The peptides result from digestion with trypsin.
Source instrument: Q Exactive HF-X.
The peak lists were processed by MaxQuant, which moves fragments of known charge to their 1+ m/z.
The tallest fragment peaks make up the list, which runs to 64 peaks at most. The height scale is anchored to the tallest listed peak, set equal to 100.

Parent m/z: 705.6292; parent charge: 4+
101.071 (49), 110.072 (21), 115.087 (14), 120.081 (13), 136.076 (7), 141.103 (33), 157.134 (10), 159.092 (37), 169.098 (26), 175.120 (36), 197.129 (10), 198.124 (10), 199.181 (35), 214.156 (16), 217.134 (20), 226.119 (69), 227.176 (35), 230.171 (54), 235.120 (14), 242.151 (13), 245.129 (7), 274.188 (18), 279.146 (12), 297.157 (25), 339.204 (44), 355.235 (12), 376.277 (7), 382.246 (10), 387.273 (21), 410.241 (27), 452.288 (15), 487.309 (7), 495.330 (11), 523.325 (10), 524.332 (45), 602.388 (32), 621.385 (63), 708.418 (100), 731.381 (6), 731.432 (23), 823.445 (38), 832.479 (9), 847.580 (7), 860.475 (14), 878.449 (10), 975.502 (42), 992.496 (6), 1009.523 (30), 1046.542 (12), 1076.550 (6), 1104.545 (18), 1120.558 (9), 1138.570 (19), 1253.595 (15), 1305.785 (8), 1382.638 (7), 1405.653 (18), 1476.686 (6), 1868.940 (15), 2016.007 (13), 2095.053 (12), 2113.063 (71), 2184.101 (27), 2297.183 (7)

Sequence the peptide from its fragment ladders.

A precursor at m/z 705.6292 with charge 4+ means a neutral mass of 2818.488 Da.

In the y series, reading runs from the C-terminus and begins at water plus a proton (19.018):
y1 175.120: +156.102 = R
y2 274.188: +99.068 = V
y3 387.273: +113.085 = L/I
y4 524.332: +137.059 = H
y5 621.385: +97.053 = P
y6 708.418: +87.033 = S
y7 823.445: +115.027 = D
y8 1009.523: +186.078 = W
y9 1138.570: +129.047 = E
y10 1253.595: +115.025 = D
y11 1382.638: +129.043 = E
y13 1868.940: +486.302 = a gap that may be E + K(+229.16) (this step gives no order)
y14 2016.007: +147.067 = F
y15 2113.063: +97.056 = P
y16 2184.101: +71.038 = A
y17 2297.183: +113.082 = L/I
MH+ exceeds the last y ion by 522.31, corresponding to a gap (residues unknown)

b ions, from the N-terminus, starting at a proton (1.007):
b2 169.098: +168.091 = a gap that may be A + P (this step gives no order)
b3 297.157: +128.059 = Q
b4 410.241: +113.084 = L/I
b5 523.325: +113.084 = L/I

Partial sequence: <gap 168.091>QLLLAPF<gap 486.302>EDEWDSPHLVR. Each L may be isoleucine.

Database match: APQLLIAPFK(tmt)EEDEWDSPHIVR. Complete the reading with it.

168.091 Da is AP, whose residues add up to 168.090.
486.302 Da is K(tmt)E, whose residues add up to 486.300.
Peptide mass: 2818.486 Da (calculated).

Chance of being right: 0.99
Peak annotations:
| m/z | ion |
|---|---|
| 175.120 | y1 |
| 274.188 | y2 |
| 387.273 | y3 |
| 524.332 | y4 |
| 621.385 | y5 |
| 708.418 | y6 |
| 823.445 | y7 |
| 1009.523 | y8 |
| 1138.570 | y9 |
| 1253.595 | y10 |
| 1382.638 | y11 |
| 1868.940 | y13 |
| 2016.007 | y14 |
| 2113.063 | y15 |
| 2184.101 | y16 |
| 2297.183 | y17 |
| 169.098 | b2 |
| 297.157 | b3 |
| 410.241 | b4 |
| 523.325 | b5 |
| 992.496 | y8-NH3 |
| 1120.558 | y9-H2O |
| 279.146 | b3-H2O |
| 2095.053 | b16-NH3 |
| 141.103 | a2 |
| 382.246 | a4 |
| 495.330 | a5 |
| 198.124 | int PQ-CO |
| 199.181 | int LL-CO |
| 214.156 | int QL-CO |
| 217.134 | int PF-CO |
| 226.119 | int PQ |
| 227.176 | int LL |
| 235.120 | int PH |
| 242.151 | int QL |
| 245.129 | int PF |
| 339.204 | int PQL |
| 355.235 | int QLL |
| 452.288 | int PQLL |
| 487.309 | int K(tmt)E |
| 602.388 | int PFK(tmt) |
| 731.381 | int K(tmt)EED |
| 731.432 | int PFK(tmt)E |
| 860.475 | int PFK(tmt)EE |
| 975.502 | int PFK(tmt)EED |
| 101.071 | imm. Q |
| 110.072 | imm. H |
| 120.081 | imm. F |
| 159.092 | imm. W |
| 230.171 | cleaved tag |